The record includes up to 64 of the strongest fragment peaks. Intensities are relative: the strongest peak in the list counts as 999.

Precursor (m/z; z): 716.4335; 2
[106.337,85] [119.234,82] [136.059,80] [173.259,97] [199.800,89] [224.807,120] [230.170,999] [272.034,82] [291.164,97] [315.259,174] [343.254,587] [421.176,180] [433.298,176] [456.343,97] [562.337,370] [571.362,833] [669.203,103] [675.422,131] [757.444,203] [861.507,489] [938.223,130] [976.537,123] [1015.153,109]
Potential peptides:
* (+229.16)-LLDWIEGK(+229.16) (99%)
Elemental formula: C62[13C]8H112N12[15N]2O17; Explained intensity: 77%; Backbone bonds with an ion: 6 of 7; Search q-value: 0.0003; Protein match: Cyclin-G-associated kinase (GAK, O14976); Location: 1220-1227; Residues the ladder does not order: G7-K8
Peak labels: tag ion (230.170), b3 (571.362), b1 (343.254), y5 (861.507), y3 (562.337), b4 (757.444), y2 (433.298), a1 (315.259), y4 (675.422), y6 (976.537), b2 (456.343)

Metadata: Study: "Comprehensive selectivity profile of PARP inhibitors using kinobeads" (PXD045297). Sample from Homo sapiens. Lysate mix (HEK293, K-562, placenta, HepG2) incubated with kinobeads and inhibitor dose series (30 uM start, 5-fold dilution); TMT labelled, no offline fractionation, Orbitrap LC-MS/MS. Sample conditions: material: lysate mix of HEK293, K-562, HepG2 cells and placenta; method: kinobeads pull-down, TMT labelled. The enzyme used for digestion was trypsin.